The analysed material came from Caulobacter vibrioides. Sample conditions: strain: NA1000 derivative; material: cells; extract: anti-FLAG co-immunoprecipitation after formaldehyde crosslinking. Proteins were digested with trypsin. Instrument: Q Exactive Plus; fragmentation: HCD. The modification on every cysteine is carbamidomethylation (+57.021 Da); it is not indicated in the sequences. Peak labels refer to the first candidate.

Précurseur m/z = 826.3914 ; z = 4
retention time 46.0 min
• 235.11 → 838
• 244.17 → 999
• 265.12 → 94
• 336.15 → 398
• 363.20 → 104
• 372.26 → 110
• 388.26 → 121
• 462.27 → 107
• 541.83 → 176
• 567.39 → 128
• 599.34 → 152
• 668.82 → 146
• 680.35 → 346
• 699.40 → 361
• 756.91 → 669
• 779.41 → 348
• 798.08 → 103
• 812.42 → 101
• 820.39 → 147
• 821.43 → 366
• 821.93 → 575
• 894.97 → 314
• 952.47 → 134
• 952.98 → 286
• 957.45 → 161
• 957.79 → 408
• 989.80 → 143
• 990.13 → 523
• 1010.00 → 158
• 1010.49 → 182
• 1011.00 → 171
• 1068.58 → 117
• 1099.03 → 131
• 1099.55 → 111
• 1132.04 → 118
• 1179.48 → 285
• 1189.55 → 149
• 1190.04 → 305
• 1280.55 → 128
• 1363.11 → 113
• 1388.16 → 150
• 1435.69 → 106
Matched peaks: 235.11 is b_2 | 244.17 is y_2 | 265.12 is internal YT | 336.15 is b_3 | 363.20 is internal PPPA | 372.26 is y_3 | 462.27 is internal PPPAV | 541.83 is y_10++ | 599.34 is y_11++ | 680.35 is b_7-H2O | 699.40 is y_13++ | 756.91 is y_14++ | 779.41 is b_8-H2O | 812.42 is y_15-H2O++ | 821.43 is y_15++ | 821.93 is y_15++ iso1 | 894.97 is y_16++ | 952.47 is y_17++ | 957.45 is y_26+++ | 957.79 is y_26+++ iso1 | 989.80 is y_27+++ | 1010.00 is y_18++ | 1132.04 is y_20++ | 1189.55 is y_21++ | 1190.04 is y_21++ iso1 | 1435.69 is y_26++
Shortlist:
1. AYTPPPAVQDDEDDFEDSLDARPMAIAKPK (confidence 99%)
Elemental formula: C144H220N36O51S; Calculated monoisotopic mass: 3301.5449 Da; Bonds covered: 15 of 29; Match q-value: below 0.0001; Taxon: Caulobacter vibrioides; Measured neutral mass: 3301.536 Da